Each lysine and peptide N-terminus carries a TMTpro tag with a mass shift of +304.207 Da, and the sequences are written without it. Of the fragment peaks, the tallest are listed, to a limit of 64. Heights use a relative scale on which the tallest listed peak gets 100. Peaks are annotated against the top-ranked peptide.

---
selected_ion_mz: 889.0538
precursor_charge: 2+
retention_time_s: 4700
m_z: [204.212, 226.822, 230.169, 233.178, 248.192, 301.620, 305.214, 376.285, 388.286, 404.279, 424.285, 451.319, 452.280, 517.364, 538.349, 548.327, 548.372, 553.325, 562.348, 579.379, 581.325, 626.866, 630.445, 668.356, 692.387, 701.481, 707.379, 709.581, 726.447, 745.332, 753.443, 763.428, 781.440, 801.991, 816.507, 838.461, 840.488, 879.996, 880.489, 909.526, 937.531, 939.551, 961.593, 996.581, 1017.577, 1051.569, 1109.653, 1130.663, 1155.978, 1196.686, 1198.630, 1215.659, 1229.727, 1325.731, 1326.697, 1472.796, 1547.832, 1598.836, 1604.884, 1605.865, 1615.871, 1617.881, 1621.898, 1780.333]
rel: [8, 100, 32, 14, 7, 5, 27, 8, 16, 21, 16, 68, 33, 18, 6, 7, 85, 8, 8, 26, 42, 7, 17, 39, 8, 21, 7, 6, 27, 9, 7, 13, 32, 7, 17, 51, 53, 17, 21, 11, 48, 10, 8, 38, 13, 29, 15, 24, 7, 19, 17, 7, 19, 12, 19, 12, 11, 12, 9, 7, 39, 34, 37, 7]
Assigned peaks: y1 +K (451.319), y2 +P (548.372), y6 (961.593), b1 +V (404.279), b2 +L (517.364), b3 +L (630.445), b4 +A (701.481), b5 +N[Deamidated] (816.507), b7 +SN (1017.577), b8 +L (1130.663), b9 +V (1229.727), a1 (376.285), intact tag (305.214)
Sequence: VLLAN[Deamidated]SNLVPK, very strong
Elemental formula: C69[13C]14H143N15[15N]4O22; Bond coverage: 9 of 10; Source protein: Urocanate hydratase (hutU, Q6MJM2); Location: 98-108

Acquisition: Digested with trypsin. Spectra from Orbitrap Fusion Lumos.